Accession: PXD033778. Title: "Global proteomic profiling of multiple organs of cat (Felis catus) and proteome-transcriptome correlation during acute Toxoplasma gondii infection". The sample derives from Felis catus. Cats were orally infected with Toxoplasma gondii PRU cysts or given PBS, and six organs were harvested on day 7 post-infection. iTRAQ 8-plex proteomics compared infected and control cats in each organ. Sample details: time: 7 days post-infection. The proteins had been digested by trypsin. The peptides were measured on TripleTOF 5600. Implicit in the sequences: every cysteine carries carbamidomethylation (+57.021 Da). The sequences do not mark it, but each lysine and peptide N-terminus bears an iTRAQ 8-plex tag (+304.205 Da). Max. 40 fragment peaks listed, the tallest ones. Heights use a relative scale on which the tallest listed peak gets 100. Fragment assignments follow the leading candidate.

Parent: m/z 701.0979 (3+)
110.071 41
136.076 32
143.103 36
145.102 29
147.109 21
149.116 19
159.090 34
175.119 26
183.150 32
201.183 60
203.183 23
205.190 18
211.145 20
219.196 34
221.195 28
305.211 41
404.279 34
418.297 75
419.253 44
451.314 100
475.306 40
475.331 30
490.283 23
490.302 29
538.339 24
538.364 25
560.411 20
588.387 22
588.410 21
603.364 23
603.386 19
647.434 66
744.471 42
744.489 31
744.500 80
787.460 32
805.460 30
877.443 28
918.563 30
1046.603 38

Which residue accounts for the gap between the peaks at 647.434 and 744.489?
Difference 97.055, in line with proline (P) (residue mass 97.053).

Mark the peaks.
ion	m/z
y1	451.31
y3	647.43
y4	744.49
b1	419.25
b2	490.30
b3	603.39
b5	805.46
b6	918.56
b8	1046.60
b5-H2O	787.46
whole tag	305.21

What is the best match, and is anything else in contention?
- NALTTLAGPLTPPVK	confident, 99%